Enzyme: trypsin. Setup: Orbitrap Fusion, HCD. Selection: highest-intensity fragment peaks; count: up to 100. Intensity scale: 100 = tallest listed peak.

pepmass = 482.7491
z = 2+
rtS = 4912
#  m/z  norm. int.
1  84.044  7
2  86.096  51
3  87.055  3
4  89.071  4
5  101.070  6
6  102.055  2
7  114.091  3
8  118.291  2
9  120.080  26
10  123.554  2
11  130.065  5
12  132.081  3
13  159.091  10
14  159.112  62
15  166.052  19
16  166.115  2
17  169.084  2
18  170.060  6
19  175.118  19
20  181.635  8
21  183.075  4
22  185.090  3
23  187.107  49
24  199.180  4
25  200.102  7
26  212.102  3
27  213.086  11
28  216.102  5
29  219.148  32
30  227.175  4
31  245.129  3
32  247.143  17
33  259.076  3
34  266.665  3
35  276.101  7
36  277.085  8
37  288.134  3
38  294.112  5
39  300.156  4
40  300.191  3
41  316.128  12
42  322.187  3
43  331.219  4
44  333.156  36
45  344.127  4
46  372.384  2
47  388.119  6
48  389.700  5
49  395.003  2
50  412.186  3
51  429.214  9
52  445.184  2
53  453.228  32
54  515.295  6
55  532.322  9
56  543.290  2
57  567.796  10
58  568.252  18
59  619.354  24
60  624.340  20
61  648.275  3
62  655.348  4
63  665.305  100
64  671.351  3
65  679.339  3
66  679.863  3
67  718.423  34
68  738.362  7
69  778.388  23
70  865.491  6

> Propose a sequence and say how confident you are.
SVLPDMFR [secure, 99%]

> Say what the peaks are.
y5 665.305, a2 159.112, immonium L/I 86.096, b2 187.107, y5++ 333.156, y3 453.228, immonium F 120.080, y6 778.388, y1 175.118, y4 568.252, internal PD 213.086, y6++ 389.700, internal PDM 344.127, internal PD-CO 185.090, b3 300.191, y5-NH3 648.275, y2 322.187

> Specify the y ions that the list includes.
y1, y2, y3, y4, y5 and y6.

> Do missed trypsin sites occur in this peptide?
None present.

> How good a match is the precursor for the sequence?
The theoretical value, m/z 482.7497, yields a relative error of -1.2 ppm.